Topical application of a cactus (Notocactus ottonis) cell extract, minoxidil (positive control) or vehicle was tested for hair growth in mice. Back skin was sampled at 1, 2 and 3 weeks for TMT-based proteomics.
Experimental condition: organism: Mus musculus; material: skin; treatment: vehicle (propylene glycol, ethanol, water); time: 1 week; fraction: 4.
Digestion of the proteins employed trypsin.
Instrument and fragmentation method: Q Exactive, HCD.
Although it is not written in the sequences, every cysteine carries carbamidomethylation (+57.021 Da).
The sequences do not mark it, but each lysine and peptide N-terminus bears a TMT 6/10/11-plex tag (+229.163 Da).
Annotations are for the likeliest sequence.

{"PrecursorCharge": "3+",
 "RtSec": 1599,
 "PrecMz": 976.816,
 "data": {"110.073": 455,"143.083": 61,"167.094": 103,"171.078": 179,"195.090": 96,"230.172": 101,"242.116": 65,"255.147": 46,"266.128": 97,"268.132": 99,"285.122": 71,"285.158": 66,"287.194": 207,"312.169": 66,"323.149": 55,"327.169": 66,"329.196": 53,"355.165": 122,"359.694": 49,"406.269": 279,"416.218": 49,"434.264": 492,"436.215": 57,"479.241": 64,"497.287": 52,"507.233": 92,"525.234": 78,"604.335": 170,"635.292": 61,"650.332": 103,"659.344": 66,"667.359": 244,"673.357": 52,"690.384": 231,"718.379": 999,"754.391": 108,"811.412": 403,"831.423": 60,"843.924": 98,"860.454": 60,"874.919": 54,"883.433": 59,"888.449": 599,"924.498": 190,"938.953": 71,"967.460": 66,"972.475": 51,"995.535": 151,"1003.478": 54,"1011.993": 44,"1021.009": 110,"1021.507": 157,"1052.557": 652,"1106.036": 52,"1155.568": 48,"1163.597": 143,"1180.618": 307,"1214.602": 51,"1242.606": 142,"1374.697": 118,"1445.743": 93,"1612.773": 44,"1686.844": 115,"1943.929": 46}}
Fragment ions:
y3 +GPR	329.196
y5 +PA	497.287
y7 +P(ox)G	667.359
y8 +S	754.391
y9 +G	811.412
y10 +I	924.498
y11 +A	995.535
y12 +G	1052.557
y13 +Q	1180.618
y14 2+ +H	659.344
y15 +G	1374.697
y16 +A	1445.743
y19 +P(ox)GA	1686.844
y19 2+	843.924
y22 2+ +P(ox)GS	972.475
y23 2+ +P	1021.009
y25 2+ +P(ox)G	1106.036
b1 +G	287.194
b2 +F	434.264
b4 +P(ox)G	604.335
b5 +N	718.379
b6 +P(ox)	831.423
b7 +G	888.449
b10 +PP(ox)G	1155.568
b11 +S	1242.606
b17 2+	874.919
b18 2+ +Q	938.953
b19 2+ +G	967.460
y2-NH3	255.147
y3-NH3	312.169
y7-NH3	650.332
y13-NH3	1163.597
y23-H2O 2+	1011.993
a2	406.269
a5	690.384
a7	860.454
int. AA	143.083
int. GH-CO	167.094
int. P(ox)G	171.078
int. GH	195.090
int. P(ox)GA	242.116
int. HQ	266.128
int. P(ox)GP	268.132
int. P(ox)GN	285.122
int. GHQ	323.149
int. PP(ox)GS	355.165
int. P(ox)GAAGH	507.233
int. P(ox)GPP(ox)GS	525.234
immonium H	110.073
intact tag	230.172
y23 2+ isotope	1021.507
Matches:
#1 GFP(ox)GNP(ox)GPP(ox)GSP(ox)GAAGHQGAIGSP(ox)GPAGPR | likely, 70%
Neutral mass: 2927.426 Da